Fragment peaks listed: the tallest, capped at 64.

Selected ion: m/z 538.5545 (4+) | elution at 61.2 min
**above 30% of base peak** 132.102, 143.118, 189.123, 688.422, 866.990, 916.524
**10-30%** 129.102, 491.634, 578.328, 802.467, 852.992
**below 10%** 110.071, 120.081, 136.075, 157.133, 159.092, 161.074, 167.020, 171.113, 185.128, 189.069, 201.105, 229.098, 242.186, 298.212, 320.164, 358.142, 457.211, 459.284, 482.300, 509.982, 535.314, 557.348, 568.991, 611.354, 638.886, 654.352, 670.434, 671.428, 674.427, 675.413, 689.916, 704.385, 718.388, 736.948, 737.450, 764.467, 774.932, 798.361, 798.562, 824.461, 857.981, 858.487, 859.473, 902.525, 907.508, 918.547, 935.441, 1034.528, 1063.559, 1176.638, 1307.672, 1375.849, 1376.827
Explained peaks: 132.102 [y1], 189.123 [y2], 320.164 [y3], 185.128 [b2], 298.212 [b3], 557.348 [b5], 670.434 [b6], 638.886 [b12^2], 688.422 [b13^2], 459.284 [b13^3], 736.948 [b14^2], 491.634 [b14^3], 802.467 [b15^2], 535.314 [b15^3], 866.990 [b16^2], 578.328 [b16^3], 916.524 [b17^2], 611.354 [b17^3], 171.113 [y2-H2O], 857.981 [b16-H2O^2], 157.133 [a2], 161.074 [internal MG-CO], 189.069 [internal MG], 242.186 [internal LK], 358.142 [internal PME], 457.211 [internal VPME], 110.071 [imm. H], 737.450 [b14^2 M+1], 858.487 [b16-H2O^2 M+1]
Ranking:
1) ALLKMLKHGRAGVPMEVMGL: 0.99
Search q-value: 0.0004 | Protein: 26S proteasome non-ATPase regulatory subunit 14 (PSMD14, O00487) | Position in protein: 37-56

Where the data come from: Species in the dataset: Escherichia coli and Homo sapiens. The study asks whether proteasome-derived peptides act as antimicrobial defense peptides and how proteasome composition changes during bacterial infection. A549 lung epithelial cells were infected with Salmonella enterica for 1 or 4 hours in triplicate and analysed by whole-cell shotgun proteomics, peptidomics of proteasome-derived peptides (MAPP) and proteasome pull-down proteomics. Recorded for this sample: strain: A549; material: cells. No protease was used to prepare these peptides. Spectra were recorded on Orbitrap Exploris 480 using HCD fragmentation.